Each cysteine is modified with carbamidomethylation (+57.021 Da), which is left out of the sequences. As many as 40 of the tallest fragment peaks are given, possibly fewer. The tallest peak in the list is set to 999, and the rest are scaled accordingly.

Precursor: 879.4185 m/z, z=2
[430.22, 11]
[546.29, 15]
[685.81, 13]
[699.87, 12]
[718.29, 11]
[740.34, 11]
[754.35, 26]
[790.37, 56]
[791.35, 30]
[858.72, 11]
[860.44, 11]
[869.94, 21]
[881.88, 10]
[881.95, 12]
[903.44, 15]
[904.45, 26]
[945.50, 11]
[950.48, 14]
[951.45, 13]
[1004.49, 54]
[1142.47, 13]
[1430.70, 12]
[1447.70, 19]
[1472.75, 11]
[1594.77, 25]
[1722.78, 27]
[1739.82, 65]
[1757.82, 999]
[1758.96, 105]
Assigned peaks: 546.29 y4; 790.37 y6; 903.44 y7; 1004.49 y8; 1447.70 y11; 1594.77 y12; 754.35 b5; 951.45 b7-NH3; 1757.82 p
Proposed sequence: YFNDK[hydroxyisobutyryl]TIDEELER
Reliability: tentative
Neutral mass: 1756.822 Da

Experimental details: This one is from Mus musculus. The study asks whether protein lactylation drives the transition from acute kidney injury to chronic kidney disease in mice. Severe and moderate ischemic AKI models (35 or 25 min bilateral renal ischemia) were compared, and the lactylome of kidney tissue was profiled over time after injury. The sample: material: kidney. Proteolysis: trypsin. Mass spectrometer used: timsTOF Pro. Multiply charged fragments may be listed at their singly charged m/z, since the data were charge-deconvoluted.